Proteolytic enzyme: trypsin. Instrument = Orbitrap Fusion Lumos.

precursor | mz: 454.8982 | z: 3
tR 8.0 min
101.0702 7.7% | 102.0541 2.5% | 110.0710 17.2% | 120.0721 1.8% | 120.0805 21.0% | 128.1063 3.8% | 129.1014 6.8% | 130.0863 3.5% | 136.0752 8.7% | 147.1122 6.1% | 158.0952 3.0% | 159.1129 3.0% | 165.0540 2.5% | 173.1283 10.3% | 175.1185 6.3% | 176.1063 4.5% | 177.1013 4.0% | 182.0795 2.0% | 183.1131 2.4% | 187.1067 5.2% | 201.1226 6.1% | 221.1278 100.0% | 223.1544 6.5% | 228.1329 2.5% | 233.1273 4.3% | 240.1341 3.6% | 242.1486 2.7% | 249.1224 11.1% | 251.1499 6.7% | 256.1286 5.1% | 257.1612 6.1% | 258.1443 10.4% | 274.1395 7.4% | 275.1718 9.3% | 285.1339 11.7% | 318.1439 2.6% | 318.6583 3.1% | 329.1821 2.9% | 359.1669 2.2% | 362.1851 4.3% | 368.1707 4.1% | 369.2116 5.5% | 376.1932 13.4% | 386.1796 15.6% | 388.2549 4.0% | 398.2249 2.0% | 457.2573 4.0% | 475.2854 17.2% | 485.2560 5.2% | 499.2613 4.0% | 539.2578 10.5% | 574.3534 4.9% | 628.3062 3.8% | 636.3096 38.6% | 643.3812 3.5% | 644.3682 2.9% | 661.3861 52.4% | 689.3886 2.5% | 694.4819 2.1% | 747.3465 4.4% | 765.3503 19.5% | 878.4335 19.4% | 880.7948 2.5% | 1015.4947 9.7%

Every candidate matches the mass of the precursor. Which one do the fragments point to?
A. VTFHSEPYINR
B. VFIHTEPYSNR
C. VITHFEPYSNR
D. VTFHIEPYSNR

VTFHIEPYSNR, labeled D. Matching b and y ions: 5 for A, 6 for B, 6 for C and 9 for D.

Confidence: 99%
Fragment ions: imm(E) 102.0541, imm(H) 110.0710, imm(F) 120.0805, imm(Y) 136.0752, a2 173.1283, y1 175.1185, b2-H2O 183.1131, b2 201.1226, y5^2 318.6583, y3-NH3 359.1669, int. TFH-H2O 368.1707, y3 376.1932, int. TFH 386.1796, y4 539.2578, y5 636.3096, y6-H2O 747.3465, y6 765.3503, y7 878.4335, y8 1015.4947